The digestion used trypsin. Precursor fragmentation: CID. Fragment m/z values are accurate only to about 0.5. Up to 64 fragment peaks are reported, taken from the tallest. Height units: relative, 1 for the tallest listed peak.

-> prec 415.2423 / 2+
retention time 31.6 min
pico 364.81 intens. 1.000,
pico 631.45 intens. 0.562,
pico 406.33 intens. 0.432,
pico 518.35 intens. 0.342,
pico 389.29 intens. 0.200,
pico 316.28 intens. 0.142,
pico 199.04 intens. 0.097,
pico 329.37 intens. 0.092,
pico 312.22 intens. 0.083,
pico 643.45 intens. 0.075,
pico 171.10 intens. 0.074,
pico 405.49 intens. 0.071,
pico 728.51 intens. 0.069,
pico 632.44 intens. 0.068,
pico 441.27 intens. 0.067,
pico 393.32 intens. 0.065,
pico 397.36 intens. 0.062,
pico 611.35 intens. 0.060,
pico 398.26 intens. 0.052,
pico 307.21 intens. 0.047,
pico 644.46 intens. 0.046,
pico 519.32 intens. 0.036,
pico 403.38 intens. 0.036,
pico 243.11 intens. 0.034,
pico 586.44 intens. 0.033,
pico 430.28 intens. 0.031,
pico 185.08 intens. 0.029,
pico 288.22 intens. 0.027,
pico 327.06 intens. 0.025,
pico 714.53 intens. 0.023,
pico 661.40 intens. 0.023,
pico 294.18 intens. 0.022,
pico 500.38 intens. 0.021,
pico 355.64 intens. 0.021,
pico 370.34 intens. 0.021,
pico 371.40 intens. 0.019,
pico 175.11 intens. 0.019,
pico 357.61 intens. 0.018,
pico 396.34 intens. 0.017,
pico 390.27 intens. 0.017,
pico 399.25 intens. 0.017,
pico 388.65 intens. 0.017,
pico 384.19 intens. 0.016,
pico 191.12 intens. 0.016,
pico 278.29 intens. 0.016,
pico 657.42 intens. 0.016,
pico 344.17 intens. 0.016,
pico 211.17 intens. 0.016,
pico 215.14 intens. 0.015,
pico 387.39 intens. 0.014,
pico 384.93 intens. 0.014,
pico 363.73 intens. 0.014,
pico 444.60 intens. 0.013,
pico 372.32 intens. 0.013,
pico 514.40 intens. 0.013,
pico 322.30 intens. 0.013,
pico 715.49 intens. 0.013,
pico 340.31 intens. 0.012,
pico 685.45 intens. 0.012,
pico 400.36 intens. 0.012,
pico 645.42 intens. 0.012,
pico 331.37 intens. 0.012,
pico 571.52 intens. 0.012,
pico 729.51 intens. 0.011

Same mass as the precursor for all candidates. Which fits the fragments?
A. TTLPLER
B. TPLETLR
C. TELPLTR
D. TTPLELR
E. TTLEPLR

B (TPLETLR). Matching b and y ions: 5 for A, 11 for B, 6 for C, 4 for D and 7 for E.

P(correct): 99%
Fragment matches: 288.22: y2 +LR | 389.29: y3 +T | 518.35: y4 +E | 631.45: y5 +L | 316.28: y5²⁺ | 728.51: y6 +P | 364.81: y6²⁺ | 199.04: b2 +TP | 312.22: b3 +L | 441.27: b4 +E | 500.38: y4-H2O | 294.18: b3-H2O | 171.10: a2 | 406.33: precursor-H2O²⁺ | 390.27: y3 M+1 | 519.32: y4 M+1 | 632.44: y5 M+1 | 729.51: y6 M+1